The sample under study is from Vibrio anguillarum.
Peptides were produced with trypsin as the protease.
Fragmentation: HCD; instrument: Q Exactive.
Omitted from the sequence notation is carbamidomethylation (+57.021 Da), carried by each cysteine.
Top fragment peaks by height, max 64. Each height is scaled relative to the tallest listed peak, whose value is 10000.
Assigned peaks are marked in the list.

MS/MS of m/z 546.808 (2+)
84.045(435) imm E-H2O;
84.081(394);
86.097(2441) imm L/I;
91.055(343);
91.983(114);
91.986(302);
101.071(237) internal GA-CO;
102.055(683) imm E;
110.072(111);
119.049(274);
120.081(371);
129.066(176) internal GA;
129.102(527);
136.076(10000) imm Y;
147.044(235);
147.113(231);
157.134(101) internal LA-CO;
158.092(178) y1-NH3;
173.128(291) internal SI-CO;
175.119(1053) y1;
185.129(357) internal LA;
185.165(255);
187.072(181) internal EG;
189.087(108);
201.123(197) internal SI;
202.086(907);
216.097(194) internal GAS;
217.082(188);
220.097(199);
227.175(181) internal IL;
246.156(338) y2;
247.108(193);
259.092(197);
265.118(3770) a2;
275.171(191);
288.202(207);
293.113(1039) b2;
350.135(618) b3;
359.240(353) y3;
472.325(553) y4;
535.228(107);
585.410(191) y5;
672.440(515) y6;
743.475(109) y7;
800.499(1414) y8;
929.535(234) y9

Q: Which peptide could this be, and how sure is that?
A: YEGASILLAR, probability 0.99